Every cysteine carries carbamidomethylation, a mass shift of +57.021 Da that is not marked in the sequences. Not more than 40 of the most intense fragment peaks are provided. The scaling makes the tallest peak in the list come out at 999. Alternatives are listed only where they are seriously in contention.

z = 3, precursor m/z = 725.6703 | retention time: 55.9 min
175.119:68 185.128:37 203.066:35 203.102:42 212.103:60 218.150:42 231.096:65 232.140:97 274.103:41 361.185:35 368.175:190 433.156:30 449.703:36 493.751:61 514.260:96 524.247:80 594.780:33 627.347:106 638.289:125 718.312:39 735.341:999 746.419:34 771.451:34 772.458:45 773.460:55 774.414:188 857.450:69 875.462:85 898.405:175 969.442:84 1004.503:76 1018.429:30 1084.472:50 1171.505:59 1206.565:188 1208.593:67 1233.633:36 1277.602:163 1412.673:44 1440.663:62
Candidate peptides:
  LREDLFTESDAYPNYEGR - firm
Precursor error: -1.2 ppm | Bond coverage: 14 of 17 | Stretches of unproven order: L1-D4
Annotation: {"y1+": 175.119, "internal-SD": 203.066, "internal-TE-CO": 203.102, "internal-PN": 212.103, "internal-TE": 231.096, "y2+": 232.140, "internal-SDA": 274.103, "y3+": 361.185, "y6++": 368.175, "internal-TESD": 433.156, "y7++": 449.703, "b8-H2O++": 493.751, "b4+": 514.260, "y4+": 524.247, "b10-H2O++": 594.780, "b5+": 627.347, "y5+": 638.289, "y6-NH3+": 718.312, "y6+": 735.341, "a6+": 746.419, "b6+": 774.414, "b7-H2O+": 857.450, "b7+": 875.462, "y7+": 898.405, "y8+": 969.442, "b8+": 1004.503, "y9+": 1084.472, "y10+": 1171.505, "b10+": 1206.565, "b11+": 1277.602, "a12+": 1412.673, "b12+": 1440.663}

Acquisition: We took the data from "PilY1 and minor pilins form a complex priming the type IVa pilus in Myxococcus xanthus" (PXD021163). Sample source (organism): Myxococcus xanthus DK 1622. The sample: strain: DK1622 derivative. Proteins were proteolysed with trypsin. Acquisition instrument: Q Exactive.